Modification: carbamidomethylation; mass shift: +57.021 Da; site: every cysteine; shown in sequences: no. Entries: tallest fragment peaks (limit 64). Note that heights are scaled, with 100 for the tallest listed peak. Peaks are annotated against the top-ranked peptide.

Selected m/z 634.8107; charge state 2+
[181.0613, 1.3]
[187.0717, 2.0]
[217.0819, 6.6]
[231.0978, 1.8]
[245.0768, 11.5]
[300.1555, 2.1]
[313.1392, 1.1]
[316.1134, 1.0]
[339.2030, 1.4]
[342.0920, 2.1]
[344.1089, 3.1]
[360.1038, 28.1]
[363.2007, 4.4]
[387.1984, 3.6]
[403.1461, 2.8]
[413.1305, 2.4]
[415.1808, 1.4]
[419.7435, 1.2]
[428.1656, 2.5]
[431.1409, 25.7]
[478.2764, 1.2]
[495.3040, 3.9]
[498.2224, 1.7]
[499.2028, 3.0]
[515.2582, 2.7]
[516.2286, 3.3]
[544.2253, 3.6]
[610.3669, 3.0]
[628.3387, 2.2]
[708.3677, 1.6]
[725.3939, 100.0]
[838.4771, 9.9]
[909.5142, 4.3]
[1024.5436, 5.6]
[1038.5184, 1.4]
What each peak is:
m/z 231.0978: y2
m/z 387.1984: y3
m/z 515.2582: y4
m/z 628.3387: y5
m/z 725.3939: y6
m/z 363.2007: y6²⁺
m/z 838.4771: y7
m/z 419.7435: y7²⁺
m/z 909.5142: y8
m/z 1024.5436: y9
m/z 245.0768: b2
m/z 360.1038: b3
m/z 431.1409: b4
m/z 544.2253: b5
m/z 1038.5184: b9
m/z 708.3677: y6-NH3
m/z 342.0920: b3-H2O
m/z 413.1305: b4-H2O
m/z 217.0819: a2
m/z 403.1461: a4
m/z 516.2286: a5
m/z 187.0717: internal-DA
m/z 300.1555: internal-DAL
m/z 316.1134: internal-EDA
m/z 339.2030: internal-PLQ
m/z 495.3040: internal-PLQR
Sequence: DEDALPLQRPD
Confidence in the match: firm
Chemical formula: C53H85N15O21
Protein: Receptor expression-enhancing protein 2 (REEP2, Q9BRK0)
Position in protein: 159-169
Protein's organism: Homo sapiens
Measured neutral mass: 1267.607 Da

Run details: Source species: Homo sapiens. The fragmentation method was HCD.